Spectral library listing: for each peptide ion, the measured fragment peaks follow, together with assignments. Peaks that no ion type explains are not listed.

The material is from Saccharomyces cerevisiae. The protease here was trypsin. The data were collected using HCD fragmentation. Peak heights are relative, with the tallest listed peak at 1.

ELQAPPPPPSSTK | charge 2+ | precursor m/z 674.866
101.07 <0.24> imm. Q
129.10 <0.05> y1-H2O
147.11 <0.03> y1
167.12 <0.02> int(PP-CO)
172.11 <0.04> int(QA-CO)
195.11 <0.04> int(PP)
200.10 <0.10> int(QA)
215.14 <0.13> a2
225.13 <0.13> b2-H2O
242.15 <0.09> int(LQ)
243.14 <0.06> b2
313.19 <0.03> int(LQA)
353.19 <0.54> b3-H2O
357.20 <0.08> y7 2+
371.20 <0.39> b3
405.73 <0.14> y8 2+
424.22 <0.09> b4-H2O
442.23 <0.15> b4
454.25 <0.46> y9 2+
519.28 <0.05> y5
544.79 <0.02> y11-H2O 2+
598.32 <0.02> y6-H2O
616.34 <0.19> y6
695.38 <0.04> y7-H2O
713.39 <0.72> y7
810.44 <0.49> y8
889.49 <0.02> y9-H2O
907.50 <1.00> y9
978.53 <0.14> y10
Confidence: near certain

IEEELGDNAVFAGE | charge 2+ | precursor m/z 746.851
120.08 <1.00> imm. F
130.05 <0.16> y1-H2O
148.06 <0.53> y1
187.07 <0.21> y2-H2O
205.08 <0.93> y2
215.14 <0.24> a2
243.14 <0.25> b2
276.12 <0.31> y3
276.14 <0.35> int(FAG)
372.18 <0.14> b3
375.21 <0.11> int(VFAG)
423.19 <0.35> y4
432.23 <0.11> int(NAVF)
501.23 <0.17> b4
900.41 <0.10> b8
971.44 <0.47> b9
1070.51 <0.23> b10
Confidence: near certain

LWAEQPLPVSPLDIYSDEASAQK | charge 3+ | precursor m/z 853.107
136.08 <0.22> imm. Y
147.11 <0.10> y1
159.09 <0.12> imm. W
169.13 <0.18> int(PV-CO)
183.15 <0.25> int(PL-CO)
197.13 <0.15> int(PV)
211.15 <0.16> int(PL)
258.15 <0.10> y2-NH3
266.15 <0.16> int(PVS-H2O)
272.18 <0.36> a2
284.16 <0.30> int(PVS)
300.17 <0.27> b2
326.17 <0.54> int(PLD)
329.15 <0.15> int(AEQ)
346.21 <0.15> y3
371.21 <0.09> b3
407.27 <0.11> int(PLPV)
413.21 <0.33> int(SPLD)
433.25 <0.25> y4
439.26 <0.10> int(PLDI)
494.30 <0.12> int(PLPVS)
500.26 <0.11> b4
504.28 <0.17> y5
609.33 <0.33> int(PVSPLD)
628.32 <0.34> b5
633.33 <0.19> y6
709.85 <0.32> y13-H2O 2+
710.35 <0.53> y13-H2O 2+ iso1
718.86 <0.25> y13 2+
725.37 <0.13> b6
748.35 <0.31> y7
762.37 <0.14> y14 2+
835.39 <0.85> y8
838.45 <0.59> b7
860.43 <0.27> y16 2+
998.45 <1.00> y9
1034.58 <0.18> b9
1111.54 <0.20> y10
1121.61 <0.16> b10
1226.57 <0.37> y11
1418.69 <0.27> y13-H2O
1436.70 <0.26> y13
1446.78 <0.13> b13
1523.74 <0.13> y14
Confidence: near certain